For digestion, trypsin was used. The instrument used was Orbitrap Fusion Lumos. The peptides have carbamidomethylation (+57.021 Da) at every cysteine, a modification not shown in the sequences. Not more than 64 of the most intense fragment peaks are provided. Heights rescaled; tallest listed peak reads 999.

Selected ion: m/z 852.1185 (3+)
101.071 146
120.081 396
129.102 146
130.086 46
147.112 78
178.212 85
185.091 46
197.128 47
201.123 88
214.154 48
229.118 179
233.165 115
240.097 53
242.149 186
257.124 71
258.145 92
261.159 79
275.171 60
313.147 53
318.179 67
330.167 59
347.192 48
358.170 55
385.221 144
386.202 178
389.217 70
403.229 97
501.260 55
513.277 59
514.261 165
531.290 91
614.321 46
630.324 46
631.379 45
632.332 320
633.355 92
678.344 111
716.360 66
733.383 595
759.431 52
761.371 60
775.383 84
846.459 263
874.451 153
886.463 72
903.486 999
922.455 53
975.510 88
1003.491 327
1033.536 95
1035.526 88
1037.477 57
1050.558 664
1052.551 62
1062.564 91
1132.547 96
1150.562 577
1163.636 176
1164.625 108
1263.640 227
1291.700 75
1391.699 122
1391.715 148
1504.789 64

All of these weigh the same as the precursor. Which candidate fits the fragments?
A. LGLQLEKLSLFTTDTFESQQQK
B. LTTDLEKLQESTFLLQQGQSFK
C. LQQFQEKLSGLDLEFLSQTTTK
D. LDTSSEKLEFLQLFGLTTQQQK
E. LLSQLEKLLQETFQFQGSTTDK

Final answer: D, LDTSSEKLEFLQLFGLTTQQQK.

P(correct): 0.99
Peak assignments: 147.112: y1; 275.171: y2; 403.229: y3; 531.290: y4; 632.332: y5; 733.383: y6; 846.459: y7; 903.486: y8; 1050.558: y9; 1163.636: y10; 1291.700: y11; 229.118: b2; 330.167: b3; 761.371: b7; 874.451: b8; 1003.491: b9; 1150.562: b10; 1263.640: b11; 1391.699: b12; 1504.789: b13; 129.102: y1-H2O; 130.086: y1-NH3; 258.145: y2-NH3; 385.221: y3-H2O; 386.202: y3-NH3; 513.277: y4-H2O; 514.261: y4-NH3; 614.321: y5-H2O; 716.360: y6-NH3; 886.463: y8-NH3; 1033.536: y9-NH3; 1132.547: b10-H2O; 201.123: a2; 214.154: internal LQ-CO; 233.165: internal FL-CO; 242.149: internal LQ; 257.124: internal QQ; 261.159: internal FL; 318.179: internal LFG; 358.170: internal TQQ; 389.217: internal FLQ; 101.071: imm(Q); 120.081: imm(F)